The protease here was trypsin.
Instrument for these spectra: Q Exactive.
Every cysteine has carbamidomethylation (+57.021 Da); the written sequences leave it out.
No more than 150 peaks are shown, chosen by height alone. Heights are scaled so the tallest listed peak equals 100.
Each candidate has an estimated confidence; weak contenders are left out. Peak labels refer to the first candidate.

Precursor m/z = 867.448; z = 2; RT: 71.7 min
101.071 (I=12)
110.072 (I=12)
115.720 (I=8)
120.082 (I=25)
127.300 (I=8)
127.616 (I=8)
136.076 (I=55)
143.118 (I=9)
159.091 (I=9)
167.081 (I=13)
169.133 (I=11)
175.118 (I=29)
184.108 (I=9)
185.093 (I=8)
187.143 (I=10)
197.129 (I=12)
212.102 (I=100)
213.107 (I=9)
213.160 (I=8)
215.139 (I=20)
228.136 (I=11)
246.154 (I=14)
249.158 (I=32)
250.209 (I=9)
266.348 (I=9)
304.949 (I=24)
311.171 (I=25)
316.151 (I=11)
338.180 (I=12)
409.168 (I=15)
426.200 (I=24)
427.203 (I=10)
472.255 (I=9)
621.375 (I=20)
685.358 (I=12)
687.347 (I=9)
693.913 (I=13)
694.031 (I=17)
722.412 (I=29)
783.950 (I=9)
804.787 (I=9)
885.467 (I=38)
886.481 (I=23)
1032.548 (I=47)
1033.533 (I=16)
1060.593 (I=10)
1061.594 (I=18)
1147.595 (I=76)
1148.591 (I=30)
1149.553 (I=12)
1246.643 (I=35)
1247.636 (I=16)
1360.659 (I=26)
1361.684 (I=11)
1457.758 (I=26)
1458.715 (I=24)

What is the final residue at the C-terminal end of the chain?
Residue: arginine (R).

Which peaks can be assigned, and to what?
PN internal at 212.102 | y(9) at 1147.595 | Imm-Y at 136.076 | y(8) at 1032.548 | y(7) at 885.467 | y(10) at 1246.643 | a(2) at 249.158 | y(9) 13C at 1148.591 | y(6) at 722.412 | y(1) at 175.118 | y(11) at 1360.659 | y(12) at 1457.758 | PNV internal at 311.171 | Imm-F at 120.082 | PNVD internal at 426.200 | y(5) at 621.375 | y(10) 13C at 1247.636 | y(2) at 338.180 | PNVD internal 13C at 427.203 | PN-CO internal at 184.108 | PN internal 13C at 213.107

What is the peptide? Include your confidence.
#1 LYPNVDFYTGLIYR: 0.99

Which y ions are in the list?
y1, y2, y5, y6, y7, y8, y9, y10, y11 and y12.

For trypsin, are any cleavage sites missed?
No missed sites.

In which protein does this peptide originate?
Citrate synthase 1 (gltA2, P9WPD5), residues 361 to 374.